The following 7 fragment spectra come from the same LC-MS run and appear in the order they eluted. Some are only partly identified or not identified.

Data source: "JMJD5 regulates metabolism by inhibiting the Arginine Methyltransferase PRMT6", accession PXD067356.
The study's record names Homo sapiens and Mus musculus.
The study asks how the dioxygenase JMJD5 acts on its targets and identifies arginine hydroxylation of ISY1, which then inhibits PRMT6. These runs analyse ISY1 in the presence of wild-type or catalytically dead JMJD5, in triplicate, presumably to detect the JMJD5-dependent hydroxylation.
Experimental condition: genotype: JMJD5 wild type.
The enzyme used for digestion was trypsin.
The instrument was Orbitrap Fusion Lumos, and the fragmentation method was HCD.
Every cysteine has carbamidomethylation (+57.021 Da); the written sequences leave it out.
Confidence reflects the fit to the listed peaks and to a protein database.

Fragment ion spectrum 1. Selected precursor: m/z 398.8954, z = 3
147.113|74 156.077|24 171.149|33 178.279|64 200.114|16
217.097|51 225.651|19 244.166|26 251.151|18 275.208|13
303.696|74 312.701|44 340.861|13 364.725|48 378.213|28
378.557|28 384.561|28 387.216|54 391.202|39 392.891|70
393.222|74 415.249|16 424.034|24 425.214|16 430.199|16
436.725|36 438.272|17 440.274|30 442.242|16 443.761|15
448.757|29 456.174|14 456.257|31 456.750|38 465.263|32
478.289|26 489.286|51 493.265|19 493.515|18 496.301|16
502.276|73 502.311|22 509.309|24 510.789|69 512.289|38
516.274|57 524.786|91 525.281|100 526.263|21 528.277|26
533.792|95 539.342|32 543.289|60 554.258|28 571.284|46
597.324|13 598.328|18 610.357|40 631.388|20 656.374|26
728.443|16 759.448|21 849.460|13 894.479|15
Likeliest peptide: [Carbamyl]-RLEEARLHK
Match confidence: 80%
Interpreted peaks:
147.113|74[y1] 156.077|24[?] 171.149|33[?] 178.279|64[?] 200.114|16[b1]
217.097|51[?] 225.651|19[?] 244.166|26[?] 251.151|18[?] 275.208|13[?]
303.696|74[?] 312.701|44[y5^2] 340.861|13[?] 364.725|48[?] 378.213|28[?]
378.557|28[?] 384.561|28[?] 387.216|54[?] 391.202|39[b6-NH3^2] 392.891|70[parent-H2O^3]
393.222|74[parent-NH3^3] 415.249|16[?] 424.034|24[?] 425.214|16[b3-NH3] 430.199|16[?]
436.725|36[?] 438.272|17[?] 440.274|30[?] 442.242|16[b3] 443.761|15[?]
448.757|29[?] 456.174|14[?] 456.257|31[b7^2] 456.750|38[?] 465.263|32[?]
478.289|26[ARLH internal] 489.286|51[y8-H2O^2] 493.265|19[?] 493.515|18[?] 496.301|16[?]
502.276|73[?] 502.311|22[?] 509.309|24[?] 510.789|69[?] 512.289|38[?]
516.274|57[b8-NH3^2] 524.786|91[b8^2] 525.281|100[?] 526.263|21[?] 528.277|26[?]
533.792|95[?] 539.342|32[?] 543.289|60[a4] 554.258|28[b4-NH3] 571.284|46[b4]
597.324|13[?] 598.328|18[?] 610.357|40[?] 631.388|20[?] 656.374|26[?]
728.443|16[?] 759.448|21[?] 849.460|13[?] 894.479|15[b7-NH3]

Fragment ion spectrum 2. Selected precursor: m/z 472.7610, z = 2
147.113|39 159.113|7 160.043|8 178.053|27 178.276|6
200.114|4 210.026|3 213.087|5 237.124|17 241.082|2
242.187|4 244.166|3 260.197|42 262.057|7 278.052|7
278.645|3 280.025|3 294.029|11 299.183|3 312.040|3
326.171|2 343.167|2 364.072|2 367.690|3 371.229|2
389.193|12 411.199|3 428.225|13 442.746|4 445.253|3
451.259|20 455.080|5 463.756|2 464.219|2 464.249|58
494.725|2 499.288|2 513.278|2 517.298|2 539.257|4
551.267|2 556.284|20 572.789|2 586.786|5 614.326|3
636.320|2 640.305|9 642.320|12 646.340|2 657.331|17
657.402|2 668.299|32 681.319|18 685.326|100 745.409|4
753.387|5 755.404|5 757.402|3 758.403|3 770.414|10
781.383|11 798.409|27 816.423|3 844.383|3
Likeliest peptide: [Carbamyl]-RVEQEIK
Match confidence: 85%
Interpreted peaks:
147.113|39[y1] 159.113|7[?] 160.043|8[?] 178.053|27[?] 178.276|6[?]
200.114|4[b1] 210.026|3[?] 213.087|5[?] 237.124|17[?] 241.082|2[?]
242.187|4[y2-H2O] 244.166|3[?] 260.197|42[y2] 262.057|7[?] 278.052|7[?]
278.645|3[b4^2] 280.025|3[?] 294.029|11[?] 299.183|3[b2] 312.040|3[?]
326.171|2[?] 343.167|2[b5^2] 364.072|2[?] 367.690|3[?] 371.229|2[y3-H2O]
389.193|12[?] 411.199|3[b3-NH3] 428.225|13[b3] 442.746|4[?] 445.253|3[?]
451.259|20[?] 455.080|5[?] 463.756|2[parent-H2O^2] 464.219|2[?] 464.249|58[parent-NH3^2]
494.725|2[?] 499.288|2[y4-H2O] 513.278|2[?] 517.298|2[y4] 539.257|4[b4-NH3]
551.267|2[?] 556.284|20[b4] 572.789|2[?] 586.786|5[?] 614.326|3[?]
636.320|2[?] 640.305|9[?] 642.320|12[?] 646.340|2[y5] 657.331|17[a5]
657.402|2[?] 668.299|32[b5-NH3] 681.319|18[?] 685.326|100[b5] 745.409|4[y6]
753.387|5[?] 755.404|5[?] 757.402|3[?] 758.403|3[?] 770.414|10[a6]
781.383|11[b6-NH3] 798.409|27[b6] 816.423|3[?] 844.383|3[?]

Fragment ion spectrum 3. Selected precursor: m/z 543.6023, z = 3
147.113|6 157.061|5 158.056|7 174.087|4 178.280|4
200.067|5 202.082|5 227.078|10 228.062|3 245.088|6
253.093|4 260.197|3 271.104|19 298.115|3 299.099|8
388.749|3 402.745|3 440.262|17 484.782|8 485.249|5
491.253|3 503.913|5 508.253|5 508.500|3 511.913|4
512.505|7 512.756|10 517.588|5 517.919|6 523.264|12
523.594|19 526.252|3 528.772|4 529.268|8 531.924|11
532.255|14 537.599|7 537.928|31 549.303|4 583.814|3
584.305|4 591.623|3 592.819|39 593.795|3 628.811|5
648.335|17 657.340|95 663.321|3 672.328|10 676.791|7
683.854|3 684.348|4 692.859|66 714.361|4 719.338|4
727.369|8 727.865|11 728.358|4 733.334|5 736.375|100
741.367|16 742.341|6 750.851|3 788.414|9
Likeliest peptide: [Carbamyl]-NSAESEGMRRAHIK
Match confidence: 85%
Interpreted peaks:
147.113|6[y1] 157.061|5[?] 158.056|7[b1] 174.087|4[?] 178.280|4[?]
200.067|5[?] 202.082|5[?] 227.078|10[b2-H2O] 228.062|3[b2-NH3] 245.088|6[b2]
253.093|4[?] 260.197|3[y2] 271.104|19[?] 298.115|3[b3-H2O] 299.099|8[b3-NH3]
388.749|3[?] 402.745|3[?] 440.262|17[?] 484.782|8[y8^2] 485.249|5[?]
491.253|3[y13^3] 503.913|5[?] 508.253|5[?] 508.500|3[?] 511.913|4[?]
512.505|7[?] 512.756|10[?] 517.588|5[?] 517.919|6[?] 523.264|12[?]
523.594|19[?] 526.252|3[?] 528.772|4[?] 529.268|8[?] 531.924|11[?]
532.255|14[?] 537.599|7[parent-H2O^3] 537.928|31[parent-NH3^3] 549.303|4[y9^2] 583.814|3[y10-H2O^2]
584.305|4[y10-NH3^2] 591.623|3[?] 592.819|39[y10^2] 593.795|3[?] 628.811|5[?]
648.335|17[y11-H2O^2] 657.340|95[y11^2] 663.321|3[?] 672.328|10[?] 676.791|7[b12-NH3^2]
683.854|3[y12-H2O^2] 684.348|4[y12-NH3^2] 692.859|66[y12^2] 714.361|4[?] 719.338|4[?]
727.369|8[y13-H2O^2] 727.865|11[y13-NH3^2] 728.358|4[?] 733.334|5[b13-NH3^2] 736.375|100[y13^2]
741.367|16[?] 742.341|6[?] 750.851|3[?] 788.414|9[?]

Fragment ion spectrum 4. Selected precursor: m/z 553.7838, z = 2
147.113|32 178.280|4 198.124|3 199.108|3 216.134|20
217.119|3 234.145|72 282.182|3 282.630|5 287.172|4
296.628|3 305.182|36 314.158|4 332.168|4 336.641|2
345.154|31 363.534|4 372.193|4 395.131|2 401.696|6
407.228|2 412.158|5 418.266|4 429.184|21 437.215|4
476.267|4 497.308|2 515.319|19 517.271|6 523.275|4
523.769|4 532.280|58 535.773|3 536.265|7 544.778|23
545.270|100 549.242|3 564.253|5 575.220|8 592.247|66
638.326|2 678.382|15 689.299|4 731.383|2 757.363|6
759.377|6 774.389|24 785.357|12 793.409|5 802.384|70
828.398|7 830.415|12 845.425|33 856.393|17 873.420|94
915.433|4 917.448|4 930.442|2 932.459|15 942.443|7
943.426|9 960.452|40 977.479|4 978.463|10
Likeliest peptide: [Carbamyl]-NRDYPLASK
Match confidence: 85%
Interpreted peaks:
147.113|32[y1] 178.280|4[?] 198.124|3[?] 199.108|3[?] 216.134|20[y2-H2O]
217.119|3[y2-NH3] 234.145|72[y2] 282.182|3[PLA internal] 282.630|5[?] 287.172|4[y3-H2O]
296.628|3[b4^2] 305.182|36[y3] 314.158|4[b2] 332.168|4[?] 336.641|2[b5-NH3^2]
345.154|31[b5^2] 363.534|4[?] 372.193|4[?] 395.131|2[?] 401.696|6[b6^2]
407.228|2[?] 412.158|5[b3-NH3] 418.266|4[y4] 429.184|21[b3] 437.215|4[b7^2]
476.267|4[?] 497.308|2[y5-H2O] 515.319|19[y5] 517.271|6[?] 523.275|4[?]
523.769|4[?] 532.280|58[?] 535.773|3[?] 536.265|7[?] 544.778|23[parent-H2O^2]
545.270|100[parent-NH3^2] 549.242|3[?] 564.253|5[a4] 575.220|8[b4-NH3] 592.247|66[b4]
638.326|2[?] 678.382|15[y6] 689.299|4[b5] 731.383|2[?] 757.363|6[?]
759.377|6[?] 774.389|24[a6] 785.357|12[b6-NH3] 793.409|5[y7] 802.384|70[b6]
828.398|7[?] 830.415|12[?] 845.425|33[a7] 856.393|17[b7-NH3] 873.420|94[b7]
915.433|4[?] 917.448|4[?] 930.442|2[?] 932.459|15[a8] 942.443|7[b8-H2O]
943.426|9[b8-NH3] 960.452|40[b8] 977.479|4[?] 978.463|10[?]

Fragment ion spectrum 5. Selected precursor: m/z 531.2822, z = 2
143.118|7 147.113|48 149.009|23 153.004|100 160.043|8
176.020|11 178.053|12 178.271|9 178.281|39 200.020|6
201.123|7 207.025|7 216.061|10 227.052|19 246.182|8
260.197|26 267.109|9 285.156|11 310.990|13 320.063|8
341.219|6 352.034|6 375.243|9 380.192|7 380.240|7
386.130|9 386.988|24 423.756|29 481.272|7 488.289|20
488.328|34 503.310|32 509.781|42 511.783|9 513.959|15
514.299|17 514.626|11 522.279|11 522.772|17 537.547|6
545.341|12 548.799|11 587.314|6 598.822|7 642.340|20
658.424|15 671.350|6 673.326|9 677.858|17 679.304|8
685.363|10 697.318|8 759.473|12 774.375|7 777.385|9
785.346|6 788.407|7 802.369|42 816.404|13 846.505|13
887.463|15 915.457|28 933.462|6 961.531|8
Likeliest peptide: [Carbamyl]-GDSTIRELK
Match confidence: 85%
Interpreted peaks:
143.118|7[?] 147.113|48[y1] 149.009|23[?] 153.004|100[?] 160.043|8[?]
176.020|11[?] 178.053|12[?] 178.271|9[?] 178.281|39[?] 200.020|6[?]
201.123|7[?] 207.025|7[?] 216.061|10[b2] 227.052|19[?] 246.182|8[?]
260.197|26[y2] 267.109|9[?] 285.156|11[?] 310.990|13[?] 320.063|8[?]
341.219|6[?] 352.034|6[?] 375.243|9[?] 380.192|7[?] 380.240|7[y6^2]
386.130|9[b4-H2O] 386.988|24[?] 423.756|29[y7^2] 481.272|7[y8^2] 488.289|20[?]
488.328|34[?] 503.310|32[?] 509.781|42[?] 511.783|9[?] 513.959|15[?]
514.299|17[?] 514.626|11[?] 522.279|11[parent-H2O^2] 522.772|17[parent-NH3^2] 537.547|6[?]
545.341|12[y4] 548.799|11[?] 587.314|6[?] 598.822|7[?] 642.340|20[?]
658.424|15[y5] 671.350|6[?] 673.326|9[b6] 677.858|17[?] 679.304|8[?]
685.363|10[?] 697.318|8[?] 759.473|12[y6] 774.375|7[a7] 777.385|9[?]
785.346|6[b7-NH3] 788.407|7[?] 802.369|42[b7] 816.404|13[?] 846.505|13[y7]
887.463|15[a8] 915.457|28[b8] 933.462|6[?] 961.531|8[y8]

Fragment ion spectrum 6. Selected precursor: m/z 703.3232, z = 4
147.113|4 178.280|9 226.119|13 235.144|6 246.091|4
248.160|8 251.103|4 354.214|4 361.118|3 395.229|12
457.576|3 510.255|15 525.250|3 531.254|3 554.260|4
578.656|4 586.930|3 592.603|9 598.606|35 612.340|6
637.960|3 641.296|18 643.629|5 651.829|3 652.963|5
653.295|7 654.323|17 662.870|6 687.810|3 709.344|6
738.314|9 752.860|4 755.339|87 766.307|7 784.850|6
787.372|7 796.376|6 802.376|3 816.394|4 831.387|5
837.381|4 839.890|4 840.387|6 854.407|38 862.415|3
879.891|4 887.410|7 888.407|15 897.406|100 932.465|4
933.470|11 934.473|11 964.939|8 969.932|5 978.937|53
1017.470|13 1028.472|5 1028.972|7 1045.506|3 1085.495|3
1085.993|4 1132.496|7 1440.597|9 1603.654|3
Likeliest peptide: PQKPTHEQREADSSSDYVNMDFTK
Match confidence: 99%
Interpreted peaks:
147.113|4[y1] 178.280|9[?] 226.119|13[b2] 235.144|6[?] 246.091|4[NM internal]
248.160|8[y2] 251.103|4[?] 354.214|4[b3] 361.118|3[NMD internal] 395.229|12[y3]
457.576|3[?] 510.255|15[y4] 525.250|3[?] 531.254|3[b14^3] 554.260|4[?]
578.656|4[?] 586.930|3[?] 592.603|9[?] 598.606|35[b16^3] 612.340|6[?]
637.960|3[?] 641.296|18[y5] 643.629|5[?] 651.829|3[b11^2] 652.963|5[b17^3]
653.295|7[b17^3 M+1] 654.323|17[?] 662.870|6[?] 687.810|3[?] 709.344|6[b12^2]
738.314|9[y6-NH3] 752.860|4[b13^2] 755.339|87[y6] 766.307|7[?] 784.850|6[?]
787.372|7[b14-H2O^2] 796.376|6[b14^2] 802.376|3[?] 816.394|4[?] 831.387|5[b15-NH3^2]
837.381|4[y7-NH3] 839.890|4[b15^2] 840.387|6[b15^2 M+1] 854.407|38[y7] 862.415|3[?]
879.891|4[?] 887.410|7[?] 888.407|15[b16-H2O^2] 897.406|100[b16^2] 932.465|4[?]
933.470|11[?] 934.473|11[?] 964.939|8[?] 969.932|5[b17-H2O^2] 978.937|53[b17^2]
1017.470|13[y8] 1028.472|5[b18^2] 1028.972|7[b18^2 M+1] 1045.506|3[?] 1085.495|3[b19^2]
1085.993|4[b19^2 M+1] 1132.496|7[y9] 1440.597|9[?] 1603.654|3[?]

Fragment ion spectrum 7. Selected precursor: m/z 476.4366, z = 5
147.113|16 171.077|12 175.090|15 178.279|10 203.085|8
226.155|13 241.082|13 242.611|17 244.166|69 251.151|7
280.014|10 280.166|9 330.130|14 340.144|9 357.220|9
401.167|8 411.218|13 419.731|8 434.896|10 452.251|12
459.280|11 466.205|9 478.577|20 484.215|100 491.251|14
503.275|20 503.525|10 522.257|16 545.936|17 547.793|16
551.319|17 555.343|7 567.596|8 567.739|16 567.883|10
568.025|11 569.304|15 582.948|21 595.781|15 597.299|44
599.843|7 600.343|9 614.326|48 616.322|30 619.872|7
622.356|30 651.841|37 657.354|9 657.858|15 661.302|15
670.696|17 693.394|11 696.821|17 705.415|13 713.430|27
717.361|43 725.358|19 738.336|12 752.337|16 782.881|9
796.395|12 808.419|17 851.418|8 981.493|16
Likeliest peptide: ESERLQAMMAHLHMRPSEPK
Match confidence: 90%
Interpreted peaks:
147.113|16[y1] 171.077|12[?] 175.090|15[AM-CO internal] 178.279|10[?] 203.085|8[AM internal]
226.155|13[y2-H2O] 241.082|13[?] 242.611|17[b4-H2O^2] 244.166|69[y2] 251.151|7[HL internal]
280.014|10[?] 280.166|9[?] 330.130|14[?] 340.144|9[MAH internal] 357.220|9[?]
401.167|8[?] 411.218|13[y10^3] 419.731|8[?] 434.896|10[y11^3] 452.251|12[?]
459.280|11[?] 466.205|9[?] 478.577|20[y12^3] 484.215|100[b4-H2O] 491.251|14[y8^2]
503.275|20[?] 503.525|10[?] 522.257|16[y13^3] 545.936|17[y14^3] 547.793|16[y9^2]
551.319|17[?] 555.343|7[?] 567.596|8[?] 567.739|16[?] 567.883|10[?]
568.025|11[?] 569.304|15[?] 582.948|21[?] 595.781|15[?] 597.299|44[b5-H2O]
599.843|7[?] 600.343|9[?] 614.326|48[?] 616.322|30[y10^2] 619.872|7[?]
622.356|30[?] 651.841|37[y11^2] 657.354|9[?] 657.858|15[?] 661.302|15[?]
670.696|17[?] 693.394|11[?] 696.821|17[?] 705.415|13[?] 713.430|27[?]
717.361|43[y12^2] 725.358|19[b6-H2O] 738.336|12[?] 752.337|16[?] 782.881|9[y13^2]
796.395|12[b7-H2O] 808.419|17[?] 851.418|8[?] 981.493|16[y8]